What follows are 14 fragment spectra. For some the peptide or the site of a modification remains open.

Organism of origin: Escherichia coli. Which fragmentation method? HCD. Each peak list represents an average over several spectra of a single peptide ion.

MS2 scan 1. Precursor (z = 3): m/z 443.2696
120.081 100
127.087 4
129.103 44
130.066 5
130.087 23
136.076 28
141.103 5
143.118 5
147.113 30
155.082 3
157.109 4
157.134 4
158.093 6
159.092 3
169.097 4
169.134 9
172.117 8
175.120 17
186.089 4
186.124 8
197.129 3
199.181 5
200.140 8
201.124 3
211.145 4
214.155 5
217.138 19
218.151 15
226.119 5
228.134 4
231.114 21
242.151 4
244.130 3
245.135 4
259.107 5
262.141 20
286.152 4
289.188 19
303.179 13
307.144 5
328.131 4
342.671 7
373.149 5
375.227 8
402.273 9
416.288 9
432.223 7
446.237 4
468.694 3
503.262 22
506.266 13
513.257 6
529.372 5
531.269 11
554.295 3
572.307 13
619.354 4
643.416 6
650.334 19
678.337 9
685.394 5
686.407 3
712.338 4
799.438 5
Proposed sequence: KLADSGLNI(me)IAAK [0.99]
Bond coverage: 7 of 12
Matched peaks: y1-H2O = 129.10 | y1-NH3 = 130.09 | y1 = 147.11 | y2-H2O = 200.14 | y2-NH3 = 201.12 | y2 = 218.15 | y3 = 289.19 | y4 = 402.27 | y5 = 529.37 | b6-H2O = 554.30 | b6 = 572.31 | y6 = 643.42 | b7 = 685.39 | b7+i = 686.41 | b8 = 799.44

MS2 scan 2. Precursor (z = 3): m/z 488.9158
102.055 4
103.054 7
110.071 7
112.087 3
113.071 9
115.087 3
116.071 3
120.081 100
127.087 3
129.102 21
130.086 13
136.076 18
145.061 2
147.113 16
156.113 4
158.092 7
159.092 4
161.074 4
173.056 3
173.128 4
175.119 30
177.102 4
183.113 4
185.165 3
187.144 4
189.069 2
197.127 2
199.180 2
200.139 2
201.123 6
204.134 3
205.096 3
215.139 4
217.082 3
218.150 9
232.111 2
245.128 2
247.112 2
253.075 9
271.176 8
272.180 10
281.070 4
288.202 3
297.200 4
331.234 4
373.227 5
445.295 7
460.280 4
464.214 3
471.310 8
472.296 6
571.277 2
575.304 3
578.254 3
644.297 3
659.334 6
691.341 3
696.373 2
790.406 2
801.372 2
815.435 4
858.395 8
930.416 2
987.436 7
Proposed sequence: FGSVRDEVN(deam)ELAK [0.98]
Bond coverage: 7 of 12
Matched peaks: E immonium = 102.06 | R-NH3 immonium = 112.09 | F immonium = 120.08 | y1-H2O = 129.10 | y1-NH3 = 130.09 | internal GS = 145.06 | y1 = 147.11 | a2 = 177.10 | y2-H2O = 200.14 | y2-NH3 = 201.12 | b2 = 205.10 | y2 = 218.15 | y3 = 331.23 | y4 = 460.28 | y5 = 575.30 | y12²⁺ = 659.33

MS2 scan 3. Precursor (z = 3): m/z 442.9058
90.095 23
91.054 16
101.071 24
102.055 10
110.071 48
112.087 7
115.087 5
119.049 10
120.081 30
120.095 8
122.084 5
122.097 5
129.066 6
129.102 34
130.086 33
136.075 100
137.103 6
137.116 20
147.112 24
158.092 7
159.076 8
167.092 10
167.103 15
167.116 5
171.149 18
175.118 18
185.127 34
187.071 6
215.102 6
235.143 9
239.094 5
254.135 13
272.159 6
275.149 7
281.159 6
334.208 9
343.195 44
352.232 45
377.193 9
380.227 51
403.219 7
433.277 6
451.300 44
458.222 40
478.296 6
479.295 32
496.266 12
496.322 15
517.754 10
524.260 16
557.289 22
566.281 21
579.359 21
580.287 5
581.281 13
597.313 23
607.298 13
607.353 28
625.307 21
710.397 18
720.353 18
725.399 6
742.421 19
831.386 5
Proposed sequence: R(+10)GGVVQYVDASR(+10) [0.99]
Bond coverage: 9 of 11
Matched peaks: Q immonium = 101.07 | Y immonium = 136.08 | y1-H2O = 167.12 | y1 = 185.13 | y2 = 272.16 | b3 = 281.16 | y3 = 343.20 | a4 = 352.23 | b4 = 380.23 | a5 = 451.30 | y4 = 458.22 | b5 = 479.30 | y5 = 557.29 | a6 = 579.36 | b6 = 607.35 | y6 = 720.35 | y7-NH3 = 831.39

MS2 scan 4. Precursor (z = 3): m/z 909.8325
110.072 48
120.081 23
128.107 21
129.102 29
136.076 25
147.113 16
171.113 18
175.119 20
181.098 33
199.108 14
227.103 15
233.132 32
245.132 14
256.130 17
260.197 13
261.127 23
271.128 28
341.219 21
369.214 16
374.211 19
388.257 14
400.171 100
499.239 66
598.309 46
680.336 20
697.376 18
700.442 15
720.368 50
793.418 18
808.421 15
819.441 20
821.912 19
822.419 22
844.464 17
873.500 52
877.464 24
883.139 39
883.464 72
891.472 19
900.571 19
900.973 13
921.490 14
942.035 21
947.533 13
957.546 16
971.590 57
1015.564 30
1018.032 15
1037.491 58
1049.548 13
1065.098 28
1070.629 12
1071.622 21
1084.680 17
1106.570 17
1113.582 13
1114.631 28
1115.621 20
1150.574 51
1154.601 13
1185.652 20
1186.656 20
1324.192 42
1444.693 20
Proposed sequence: (carb)-IDEVVVFHPLGEQHIASIAQIQLK [0.99]
Bond coverage: 11 of 23
Matched peaks: H immonium = 110.07 | F immonium = 120.08 | a1 = 129.10 | y1 = 147.11 | y2 = 260.20 | y3 = 388.26 | y6 = 700.44 | b14²⁺ = 822.42 | y16²⁺ = 873.50 | y17²⁺ = 942.04 | y9 = 971.59 | y18²⁺ = 1015.56 | y19²⁺ = 1065.10 | y10 = 1084.68 | y20²⁺ = 1114.63

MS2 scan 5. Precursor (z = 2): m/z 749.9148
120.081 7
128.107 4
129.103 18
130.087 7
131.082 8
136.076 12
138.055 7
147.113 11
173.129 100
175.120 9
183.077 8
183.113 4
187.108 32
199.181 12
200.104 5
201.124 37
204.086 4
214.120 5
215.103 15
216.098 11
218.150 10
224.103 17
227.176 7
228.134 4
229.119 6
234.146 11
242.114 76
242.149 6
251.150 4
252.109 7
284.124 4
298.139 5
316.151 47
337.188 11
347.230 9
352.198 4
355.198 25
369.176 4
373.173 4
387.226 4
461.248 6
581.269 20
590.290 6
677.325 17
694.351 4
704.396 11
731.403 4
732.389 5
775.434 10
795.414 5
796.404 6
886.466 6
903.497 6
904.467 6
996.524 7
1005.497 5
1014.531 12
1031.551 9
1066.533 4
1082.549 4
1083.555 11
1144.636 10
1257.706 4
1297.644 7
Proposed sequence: (ac)-AQIIQQAGNSVLSK [0.99]
Bond coverage: 9 of 13
Matched peaks: y1-H2O = 129.10 | y1-NH3 = 130.09 | y1 = 147.11 | a2 = 214.12 | b2-H2O = 224.10 | y2 = 234.15 | b2 = 242.11 | b3-H2O = 337.19 | y3 = 347.23 | b3 = 355.20 | internal SVLS = 387.23 | y7 = 704.40 | y8 = 775.43 | y9-NH3 = 886.47 | y9 = 903.50 | y10-NH3 = 1014.53 | y10 = 1031.55 | y11 = 1144.64

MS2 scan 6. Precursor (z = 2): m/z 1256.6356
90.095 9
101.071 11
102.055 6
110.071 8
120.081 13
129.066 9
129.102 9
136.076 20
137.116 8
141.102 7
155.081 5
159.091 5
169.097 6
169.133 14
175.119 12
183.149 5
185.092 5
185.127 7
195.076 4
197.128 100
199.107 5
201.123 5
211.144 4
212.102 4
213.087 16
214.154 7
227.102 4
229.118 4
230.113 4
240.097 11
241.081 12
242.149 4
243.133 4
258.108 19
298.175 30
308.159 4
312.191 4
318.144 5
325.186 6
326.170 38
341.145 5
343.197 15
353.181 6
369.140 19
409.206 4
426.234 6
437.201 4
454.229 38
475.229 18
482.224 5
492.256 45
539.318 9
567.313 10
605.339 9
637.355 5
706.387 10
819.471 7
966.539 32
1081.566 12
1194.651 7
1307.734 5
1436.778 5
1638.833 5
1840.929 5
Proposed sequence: LM(cam)EQITTSDELIDFLTLPGYR [0.70] or LME(cam)QITTSDELIDFLTLPGYR [0.20] or (cam)-LMEQITTSDELIDFLTLPGYR [0.10]
Localization is not certain.
Matched peaks (best match): Q immonium = 101.07 | E immonium = 102.06 | F immonium = 120.08 | Y immonium = 136.08 | y1 = 175.12 | internal TLP = 312.19 | internal PGY = 318.14 | internal QIT-H2O = 325.19 | internal QIT = 343.20 | y4-NH3 = 475.23 | y4 = 492.26 | y5 = 605.34 | y6 = 706.39 | y7 = 819.47 | y8 = 966.54 | y9 = 1081.57 | y10 = 1194.65 | y11 = 1307.73 | y12 = 1436.78 | y14 = 1638.83 | y16 = 1840.93

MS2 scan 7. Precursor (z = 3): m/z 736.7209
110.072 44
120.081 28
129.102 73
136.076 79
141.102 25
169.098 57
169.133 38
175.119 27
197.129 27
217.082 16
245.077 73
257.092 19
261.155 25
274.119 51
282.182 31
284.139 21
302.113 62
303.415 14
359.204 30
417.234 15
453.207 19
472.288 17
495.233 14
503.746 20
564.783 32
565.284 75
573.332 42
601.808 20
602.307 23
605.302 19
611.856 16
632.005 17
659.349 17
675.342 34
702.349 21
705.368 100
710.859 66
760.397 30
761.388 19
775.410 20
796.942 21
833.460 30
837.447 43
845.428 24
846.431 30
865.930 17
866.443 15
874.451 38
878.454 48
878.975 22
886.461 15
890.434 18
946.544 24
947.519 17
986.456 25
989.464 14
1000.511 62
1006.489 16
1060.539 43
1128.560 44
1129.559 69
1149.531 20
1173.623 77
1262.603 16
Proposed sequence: DSLHYGVVDYLIKPFQASR [0.90]
Bond coverage: 9 of 18
Matched peaks: H immonium = 110.07 | F immonium = 120.08 | Y immonium = 136.08 | y1 = 175.12 | y7²⁺ = 417.23 | b4 = 453.21 | y10²⁺ = 611.86 | y6 = 705.37 | y14²⁺ = 796.94 | y7 = 833.46 | b15²⁺ = 874.45 | y8 = 946.54 | b9 = 986.46 | b10 = 1149.53 | b11 = 1262.60

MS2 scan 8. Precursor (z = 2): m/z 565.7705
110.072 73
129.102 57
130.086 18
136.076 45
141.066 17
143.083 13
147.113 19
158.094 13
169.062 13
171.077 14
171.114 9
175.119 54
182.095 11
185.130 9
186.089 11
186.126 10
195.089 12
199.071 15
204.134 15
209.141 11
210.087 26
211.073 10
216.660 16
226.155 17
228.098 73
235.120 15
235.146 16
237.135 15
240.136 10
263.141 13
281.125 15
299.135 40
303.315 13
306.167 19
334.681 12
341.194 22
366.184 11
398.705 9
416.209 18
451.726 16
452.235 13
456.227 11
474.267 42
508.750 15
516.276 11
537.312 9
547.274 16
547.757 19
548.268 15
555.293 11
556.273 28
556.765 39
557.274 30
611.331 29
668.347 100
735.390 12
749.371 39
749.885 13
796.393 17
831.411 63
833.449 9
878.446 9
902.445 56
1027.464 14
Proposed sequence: (carb)-ANAYGHGIER [0.99]
Bond coverage: 7 of 9
Matched peaks: H immonium = 110.07 | Y immonium = 136.08 | y1-NH3 = 158.09 | internal GI = 171.11 | y1 = 175.12 | internal NA = 186.09 | internal GH = 195.09 | y5²⁺ = 306.17 | y6²⁺ = 334.68 | y7²⁺ = 416.21 | y8²⁺ = 451.73 | y8²⁺+i = 452.24 | y4 = 474.27 | y9²⁺ = 508.75 | precursor-H2O²⁺ = 556.77 | precursor-H2O²⁺+i = 557.27 | y5 = 611.33 | y6 = 668.35 | y7 = 831.41 | y8 = 902.45

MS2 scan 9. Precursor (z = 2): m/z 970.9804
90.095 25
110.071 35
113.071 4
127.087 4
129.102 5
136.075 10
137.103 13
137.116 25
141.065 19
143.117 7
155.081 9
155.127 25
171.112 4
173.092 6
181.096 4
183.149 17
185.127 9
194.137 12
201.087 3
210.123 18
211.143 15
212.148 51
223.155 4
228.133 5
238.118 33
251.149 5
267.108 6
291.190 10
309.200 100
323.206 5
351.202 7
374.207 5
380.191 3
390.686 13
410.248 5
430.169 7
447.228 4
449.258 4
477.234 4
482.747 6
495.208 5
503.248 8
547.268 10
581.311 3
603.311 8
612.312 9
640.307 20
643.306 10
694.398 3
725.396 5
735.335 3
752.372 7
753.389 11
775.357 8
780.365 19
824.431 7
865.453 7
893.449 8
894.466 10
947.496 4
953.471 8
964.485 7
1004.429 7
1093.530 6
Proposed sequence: GM(cam)PLYEH(cam)IAELNGTPGK [0.20] or (cam)-GMPLYEH(cam)IAELNGTPGK [0.05] or GMPLYE(cam)H(cam)IAELNGTPGK [0.05] or (cam)-GM(cam)PLYEHIAELNGTPGK [0.05]
Localization is not certain.
Matched peaks (best match): H immonium = 110.07 | y1-H2O = 129.10 | Y immonium = 136.08

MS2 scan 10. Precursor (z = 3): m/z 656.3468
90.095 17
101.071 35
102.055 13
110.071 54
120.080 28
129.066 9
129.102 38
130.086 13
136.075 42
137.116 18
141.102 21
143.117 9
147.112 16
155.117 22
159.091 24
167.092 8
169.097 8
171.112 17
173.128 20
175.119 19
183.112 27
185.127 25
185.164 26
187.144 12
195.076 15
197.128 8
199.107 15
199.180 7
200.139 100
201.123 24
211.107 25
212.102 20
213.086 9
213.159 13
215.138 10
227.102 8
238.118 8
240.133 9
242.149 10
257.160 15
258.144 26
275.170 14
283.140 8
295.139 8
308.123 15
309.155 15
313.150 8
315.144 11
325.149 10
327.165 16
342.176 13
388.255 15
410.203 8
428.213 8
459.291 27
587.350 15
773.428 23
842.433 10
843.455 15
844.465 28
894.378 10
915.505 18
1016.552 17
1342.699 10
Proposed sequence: M(ox)K(+8)NINPTQTAAWQALQK [0.99]
Bond coverage: 10 of 16
Matched peaks: Q immonium = 101.07 | y1-H2O = 129.10 | y1-NH3 = 130.09 | y1 = 147.11 | W immonium = 159.09 | y2-H2O = 257.16 | y2-NH3 = 258.14 | y2 = 275.17 | internal NPT-H2O = 295.14 | internal PTQ-H2O = 309.16 | internal NPT = 313.15 | internal PTQ = 327.17 | internal NIN = 342.18 | y3 = 388.26 | internal PTQT = 428.21 | y4 = 459.29 | y5 = 587.35 | y6 = 773.43 | y7 = 844.47 | y8 = 915.51 | y9 = 1016.55 | y12 = 1342.70

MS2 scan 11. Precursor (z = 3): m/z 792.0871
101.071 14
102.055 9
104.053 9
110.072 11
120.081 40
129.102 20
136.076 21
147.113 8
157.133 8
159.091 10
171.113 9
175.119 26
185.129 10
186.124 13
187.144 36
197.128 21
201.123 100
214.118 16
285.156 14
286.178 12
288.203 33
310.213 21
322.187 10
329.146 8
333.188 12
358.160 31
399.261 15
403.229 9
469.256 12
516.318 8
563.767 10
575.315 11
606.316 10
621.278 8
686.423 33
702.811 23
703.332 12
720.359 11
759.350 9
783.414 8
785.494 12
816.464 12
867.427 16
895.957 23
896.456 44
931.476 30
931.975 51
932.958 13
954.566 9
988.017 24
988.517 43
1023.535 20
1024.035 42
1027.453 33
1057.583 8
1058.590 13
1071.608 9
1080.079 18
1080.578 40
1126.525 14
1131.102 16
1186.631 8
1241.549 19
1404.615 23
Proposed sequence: KITLEALNAMGEGNM(ox)VGLLDIR [0.55] or KITLEALNAM(ox)GEGNMVGLLDIR [0.35]
Localization is not certain.
Matched peaks (best match): E immonium = 102.06 | M immonium = 104.05 | y1 = 175.12 | y2 = 288.20 | y3 = 403.23 | y4 = 516.32 | y6 = 686.42 | y7 = 785.49 | b9 = 954.57

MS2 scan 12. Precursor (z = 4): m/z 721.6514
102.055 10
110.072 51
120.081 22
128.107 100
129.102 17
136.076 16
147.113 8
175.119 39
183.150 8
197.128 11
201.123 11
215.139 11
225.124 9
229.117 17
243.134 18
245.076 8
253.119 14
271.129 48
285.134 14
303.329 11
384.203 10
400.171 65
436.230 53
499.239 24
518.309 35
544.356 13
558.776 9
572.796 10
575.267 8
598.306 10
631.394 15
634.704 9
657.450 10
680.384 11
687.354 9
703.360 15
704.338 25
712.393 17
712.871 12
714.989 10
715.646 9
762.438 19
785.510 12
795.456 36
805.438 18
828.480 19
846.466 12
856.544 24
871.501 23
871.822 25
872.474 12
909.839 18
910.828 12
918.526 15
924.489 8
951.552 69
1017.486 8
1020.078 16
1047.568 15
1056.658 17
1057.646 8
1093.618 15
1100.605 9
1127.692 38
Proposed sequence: (carb)-IDEVVVFHPLGEQHIASIAQIQLKR [0.99]
Bond coverage: 16 of 24
Matched peaks: E immonium = 102.06 | H immonium = 110.07 | F immonium = 120.08 | a1 = 129.10 | y1 = 175.12 | internal VFH = 384.20 | y4 = 544.36 | y17³⁺ = 634.70 | y5 = 657.45 | y18³⁺ = 680.38 | y20³⁺ = 762.44 | y6 = 785.51 | y21³⁺ = 795.46 | y22³⁺ = 828.48 | y15²⁺ = 846.47 | y7 = 856.54 | y23³⁺ = 871.50 | y23³⁺+i = 871.82 | y24³⁺ = 909.84 | y17²⁺ = 951.55 | y18²⁺ = 1020.08 | y9 = 1056.66 | y9+i = 1057.65 | y19²⁺ = 1093.62 | y10 = 1127.69

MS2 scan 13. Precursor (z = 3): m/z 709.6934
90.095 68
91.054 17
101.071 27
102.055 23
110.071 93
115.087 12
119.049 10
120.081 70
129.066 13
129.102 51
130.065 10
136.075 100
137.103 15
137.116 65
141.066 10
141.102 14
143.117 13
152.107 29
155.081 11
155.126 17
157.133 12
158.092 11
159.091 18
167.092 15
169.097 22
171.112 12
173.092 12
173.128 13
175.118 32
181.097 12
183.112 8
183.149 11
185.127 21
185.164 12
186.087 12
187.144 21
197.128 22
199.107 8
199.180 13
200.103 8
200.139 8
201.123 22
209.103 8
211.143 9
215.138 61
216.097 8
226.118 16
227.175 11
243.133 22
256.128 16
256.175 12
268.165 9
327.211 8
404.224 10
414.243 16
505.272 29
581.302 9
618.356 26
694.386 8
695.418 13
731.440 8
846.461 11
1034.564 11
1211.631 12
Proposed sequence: KAIDEAK(+8)DDDTADILTAASR [0.90]
Bond coverage: 7 of 19
Matched peaks: E immonium = 102.06 | y1-NH3 = 158.09 | y1 = 175.12 | b2-NH3 = 183.11 | b2 = 200.14 | y4 = 404.22 | y5 = 505.27 | y6 = 618.36 | y7 = 731.44 | y8 = 846.46

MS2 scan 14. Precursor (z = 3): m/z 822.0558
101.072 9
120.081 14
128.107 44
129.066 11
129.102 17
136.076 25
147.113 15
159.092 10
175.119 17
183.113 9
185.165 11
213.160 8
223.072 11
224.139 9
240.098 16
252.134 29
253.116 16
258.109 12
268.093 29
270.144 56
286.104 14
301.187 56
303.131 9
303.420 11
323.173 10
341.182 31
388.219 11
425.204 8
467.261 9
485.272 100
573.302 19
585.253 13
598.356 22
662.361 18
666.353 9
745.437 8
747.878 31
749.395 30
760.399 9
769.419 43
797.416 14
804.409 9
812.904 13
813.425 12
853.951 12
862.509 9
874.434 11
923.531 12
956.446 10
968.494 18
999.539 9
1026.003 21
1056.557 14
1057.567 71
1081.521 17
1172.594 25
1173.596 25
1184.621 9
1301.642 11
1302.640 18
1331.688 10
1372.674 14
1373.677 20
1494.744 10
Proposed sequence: (ac)-NEQDGGDLVYFQGHISPGVYAR [0.99]
Bond coverage: 13 of 21
Matched peaks: Q immonium = 101.07 | F immonium = 120.08 | a1 = 129.07 | Y immonium = 136.08 | y1 = 175.12 | a2 = 258.11 | b2-H2O = 268.09 | b2 = 286.10 | y6-NH3²⁺ = 323.17 | internal SPGV = 341.18 | y6 = 662.36 | y12²⁺ = 666.35 | y13²⁺ = 747.88 | y7 = 749.40 | y14²⁺ = 797.42 | y15²⁺ = 853.95 | y18²⁺ = 968.49 | y9 = 999.54 | y19²⁺ = 1026.00 | y10 = 1056.56 | y20-NH3²⁺ = 1081.52 | y11 = 1184.62 | y12 = 1331.69 | y13 = 1494.74